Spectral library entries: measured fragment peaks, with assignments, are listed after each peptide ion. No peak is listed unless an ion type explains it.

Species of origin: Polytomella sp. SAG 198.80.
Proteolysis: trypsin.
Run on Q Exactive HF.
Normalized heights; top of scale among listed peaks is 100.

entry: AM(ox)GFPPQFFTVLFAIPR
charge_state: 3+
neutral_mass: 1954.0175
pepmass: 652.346
mz: [1063.6187, 916.5575, 892.3962, 815.5093, 745.3320, 716.4432, 603.3603, 520.2238, 470.2394, 456.2915, 423.1681, 395.1722, 385.2540, 368.2312, 332.1972, 323.1712, 276.0999, 272.1714, 261.1583, 255.1446, 233.1642, 226.1178, 219.0793, 201.1226, 175.1183, 173.1289, 120.0807]
intensity: [55, 64, 10, 54, 49, 100, 93, 10, 6, 24, 8, 11, 10, 2, 3, 13, 6, 12, 2, 9, 3, 2, 5, 2, 4, 2, 12]
assignment: ["y(9)", "y(8)", "b(8)", "y(7)", "b(7)", "y(6)", "y(5)", "b(5)", "FPPQ internal", "y(4)", "b(4)", "a(4)", "y(3)", "y(3)-NH3", "LFA internal", "PPQ internal", "b(3)", "y(2)", "LF internal", "y(2)-NH3", "LF-CO internal", "PQ internal", "b(2)", "TV internal", "y(1)", "TV-CO internal", "immonium F"]
Probability: 0.99

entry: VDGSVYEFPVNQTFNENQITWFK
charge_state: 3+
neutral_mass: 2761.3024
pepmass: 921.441
mz: [1427.6793, 1326.6382, 1309.6243, 1179.5769, 1162.5446, 1093.5176, 1075.5135, 1065.5361, 1047.5137, 998.4683, 936.4955, 924.9557, 897.3889, 879.3842, 822.4436, 805.4160, 750.3311, 732.3171, 694.3911, 687.3425, 603.2679, 581.3068, 540.2727, 486.1955, 480.2590, 458.2287, 439.2263, 430.2281, 359.1541, 341.1450, 311.1708, 294.1807, 120.0807]
intensity: [60, 85, 17, 100, 22, 8, 6, 36, 17, 6, 45, 7, 20, 16, 17, 7, 14, 10, 25, 7, 5, 59, 10, 4, 25, 6, 15, 5, 12, 21, 9, 17, 4]
assignment: ["y(11)", "y(10)", "y(10)-NH3", "y(9)", "y(9)-NH3", "b(10)", "b(10)-H2O", "y(8)", "y(8)-H2O", "y(16)-NH3^2", "y(7)", "y(15)-NH3^2", "b(8)", "b(8)-H2O", "y(6)", "y(6)-NH3", "b(7)", "b(7)-H2O", "y(5)", "PVNQTF internal", "b(6)-H2O", "y(4)", "PVNQT internal", "NENQ internal", "y(3)", "b(5)", "PVNQ internal", "a(5)", "b(4)", "b(4)-H2O", "PVN internal", "y(2)", "immonium F"]
Probability: 0.99